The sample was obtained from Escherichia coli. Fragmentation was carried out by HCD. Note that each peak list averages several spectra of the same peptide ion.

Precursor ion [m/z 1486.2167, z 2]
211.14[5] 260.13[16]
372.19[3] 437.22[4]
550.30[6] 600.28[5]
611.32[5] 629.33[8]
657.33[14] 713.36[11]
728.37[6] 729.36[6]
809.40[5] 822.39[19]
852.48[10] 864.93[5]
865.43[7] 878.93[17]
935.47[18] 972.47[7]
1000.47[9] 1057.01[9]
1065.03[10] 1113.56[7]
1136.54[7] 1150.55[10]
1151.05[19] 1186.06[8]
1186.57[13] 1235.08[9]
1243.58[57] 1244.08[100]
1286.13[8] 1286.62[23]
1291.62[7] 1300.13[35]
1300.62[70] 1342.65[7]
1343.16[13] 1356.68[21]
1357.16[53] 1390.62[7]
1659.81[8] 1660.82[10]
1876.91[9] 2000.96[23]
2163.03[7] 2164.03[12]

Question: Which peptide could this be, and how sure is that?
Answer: Q[-17.0265]FLDGIADGPVPFRYPAGDYHADLLPGS (confident)

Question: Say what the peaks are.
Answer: internal LP = 211.14; y3 = 260.13; b3 = 372.19; internal HADL = 437.22; a6 = 629.33; b6 = 657.33; b7 = 728.37; y14-H2O++ = 729.36; y8 = 809.40; b16++ = 878.93; y9 = 972.47; b19++ = 1000.47; y20++ = 1065.03; y21-H2O++ = 1113.56; b21++ = 1150.55; b21++ M+1 = 1151.05; b22++ = 1186.06; b22++ M+1 = 1186.57; b23-NH3++ = 1235.08; b23++ = 1243.58; b23++ M+1 = 1244.08; b24-NH3++ = 1291.62; b24++ = 1300.13; y25++ = 1300.62; b25++ = 1356.68; y26++ = 1357.16; b15 = 1659.81; b15 M+1 = 1660.82; b20 = 2163.03; b20 M+1 = 2164.03

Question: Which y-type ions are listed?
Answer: y3, y8, y9, y20, y25 and y26.

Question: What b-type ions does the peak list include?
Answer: b3, b6, b7, b15, b16, b19, b20, b21, b22, b23, b24 and b25.